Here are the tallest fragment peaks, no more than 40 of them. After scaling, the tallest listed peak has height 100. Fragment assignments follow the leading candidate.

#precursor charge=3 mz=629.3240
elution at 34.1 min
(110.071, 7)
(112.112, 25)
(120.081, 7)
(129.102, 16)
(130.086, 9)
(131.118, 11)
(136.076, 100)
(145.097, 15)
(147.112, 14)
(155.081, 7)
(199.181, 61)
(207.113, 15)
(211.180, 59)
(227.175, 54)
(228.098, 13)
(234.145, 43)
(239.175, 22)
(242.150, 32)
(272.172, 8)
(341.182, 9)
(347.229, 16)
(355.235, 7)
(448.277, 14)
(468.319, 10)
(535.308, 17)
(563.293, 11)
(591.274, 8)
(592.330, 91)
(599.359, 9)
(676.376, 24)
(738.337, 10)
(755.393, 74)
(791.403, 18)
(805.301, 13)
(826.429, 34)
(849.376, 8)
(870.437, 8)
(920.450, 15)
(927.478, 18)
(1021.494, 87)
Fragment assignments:
  129.102 y1-H2O
  130.086 y1-NH3
  136.076 immonium Y
  147.112 y1
  199.181 a2
  227.175 b2
  234.145 y2
  242.150 internal LQ
  347.229 y3
  355.235 internal LLQ
  448.277 y4
  468.319 b4
  535.308 y5
  592.330 y6
  599.359 b5
  755.393 y7
  826.429 y8
  870.437 b8-H2O
  927.478 y9
Peptide candidates: {"LLLQMDSSATAYGSTISK": 0.99}
Molecular formula: C81H136N20O29S
Monoisotopic mass: 1884.9503 Da
Mass error: -0.1 ppm
Share of listed intensity explained: 61%
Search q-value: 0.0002
Observed mass: 1884.950 Da

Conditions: The protein sample was treated with trypsin for digestion. Measured on Q Exactive.